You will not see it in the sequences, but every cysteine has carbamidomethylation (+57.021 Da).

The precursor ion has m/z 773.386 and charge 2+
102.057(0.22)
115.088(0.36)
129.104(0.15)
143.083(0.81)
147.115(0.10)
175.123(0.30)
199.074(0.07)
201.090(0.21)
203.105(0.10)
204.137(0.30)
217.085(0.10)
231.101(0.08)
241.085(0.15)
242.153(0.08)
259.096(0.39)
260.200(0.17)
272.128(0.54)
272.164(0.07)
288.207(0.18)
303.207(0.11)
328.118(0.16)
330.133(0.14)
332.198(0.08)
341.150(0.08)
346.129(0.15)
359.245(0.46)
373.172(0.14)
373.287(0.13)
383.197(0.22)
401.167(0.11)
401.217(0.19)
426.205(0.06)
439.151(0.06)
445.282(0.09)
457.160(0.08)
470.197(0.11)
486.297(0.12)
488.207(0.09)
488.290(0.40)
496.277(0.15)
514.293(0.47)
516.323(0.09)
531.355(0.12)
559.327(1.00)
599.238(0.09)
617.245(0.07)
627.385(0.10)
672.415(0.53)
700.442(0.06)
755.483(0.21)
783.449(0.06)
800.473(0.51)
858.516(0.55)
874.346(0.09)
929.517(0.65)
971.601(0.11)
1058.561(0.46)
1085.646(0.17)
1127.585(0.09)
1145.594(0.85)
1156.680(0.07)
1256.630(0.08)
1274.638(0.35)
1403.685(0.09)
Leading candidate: AAEESEEQIAEALR (prob. 0.99)
Modified residues: none
Chemical formula: C63H104N18O27
Bond coverage: 12 of 13
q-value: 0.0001
Source protein: Cell division protein FtsZ (ftsZ, A0AAW9K2R4)
Location: 81-94
Organism: Carnobacterium maltaromaticum
Assignments:
102.057  Imm-E
115.088  a2
143.083  b2
175.123  y1
199.074  internal-ES-18
201.090  internal-AE
217.085  internal-ES
231.101  internal-EE-28
241.085  internal-EE-18
242.153  internal-QI
259.096  internal-EE
272.128  b3
288.207  y2
328.118  internal-EES-18
330.133  internal-AEE
346.129  internal-EES
359.245  y3
401.167  b4
470.197  b5-18
488.207  b5
488.290  y4
559.327  y5
599.238  b6-18
617.245  b6
672.415  y6
783.449  y7-17
800.473  y7
874.346  b8
929.517  y8
1058.561  y9
1127.585  y10-18
1145.594  y10
1256.630  y11-18
1274.638  y11
1403.685  y12
Likely co-fragmented peptide: TTSTANIGTALALQGK (2+, m/z 773.94): y1 147.115, b2 203.105, y2 204.137, y3 332.198, y4 445.282, y5 516.323, y7 700.442, y9 858.516, y10 971.601, y11 1085.646, y12 1156.680

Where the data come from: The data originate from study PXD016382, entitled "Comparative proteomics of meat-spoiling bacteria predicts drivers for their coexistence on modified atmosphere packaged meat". Recorded for this sample: material: bacterial cells; medium: meat simulation medium; time: exponential growth phase. Digest: trypsin. Acquired on Q Exactive HF-X with HCD.